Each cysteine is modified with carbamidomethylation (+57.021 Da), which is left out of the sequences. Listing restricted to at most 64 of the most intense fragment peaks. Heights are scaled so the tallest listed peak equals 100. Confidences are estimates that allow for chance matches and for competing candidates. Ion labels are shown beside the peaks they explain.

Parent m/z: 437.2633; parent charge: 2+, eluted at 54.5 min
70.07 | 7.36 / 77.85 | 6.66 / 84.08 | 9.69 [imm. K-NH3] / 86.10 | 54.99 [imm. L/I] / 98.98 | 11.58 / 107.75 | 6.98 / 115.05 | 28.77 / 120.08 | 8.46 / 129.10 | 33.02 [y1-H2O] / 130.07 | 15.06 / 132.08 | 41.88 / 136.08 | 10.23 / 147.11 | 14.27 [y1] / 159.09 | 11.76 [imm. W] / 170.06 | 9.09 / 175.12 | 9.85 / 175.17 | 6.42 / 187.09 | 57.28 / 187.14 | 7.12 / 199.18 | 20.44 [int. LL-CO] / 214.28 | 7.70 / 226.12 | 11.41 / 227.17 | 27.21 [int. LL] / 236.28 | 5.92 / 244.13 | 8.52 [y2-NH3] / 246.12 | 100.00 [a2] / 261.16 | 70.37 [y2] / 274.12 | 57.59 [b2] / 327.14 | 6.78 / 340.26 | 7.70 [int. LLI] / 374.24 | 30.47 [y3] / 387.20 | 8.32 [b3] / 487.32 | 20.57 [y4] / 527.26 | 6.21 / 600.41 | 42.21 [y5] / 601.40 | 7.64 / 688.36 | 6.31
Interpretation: SWLLINK (confident, 99%)
Modified residues: none; Theoretical neutral mass: 872.5120 Da; Mass error: +0.1 ppm; Source protein: Eukaryotic translation initiation factor 3 subunit L (ASPBRDRAFT_65600, A0A1L9UJP0); Protein's organism: Aspergillus brasiliensis; Measured neutral mass: 872.512 Da

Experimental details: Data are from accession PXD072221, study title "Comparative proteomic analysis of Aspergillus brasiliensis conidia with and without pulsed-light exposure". Source organism: Aspergillus brasiliensis CBS 101740. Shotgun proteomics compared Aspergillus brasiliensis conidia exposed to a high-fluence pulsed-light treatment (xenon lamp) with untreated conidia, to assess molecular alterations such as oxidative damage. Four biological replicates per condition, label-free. Sample details: strain: CBS 101740; material: conidia; treatment: untreated control; dose: 0 J/cm2. Digestion enzyme: trypsin. MS used: Q Exactive HF.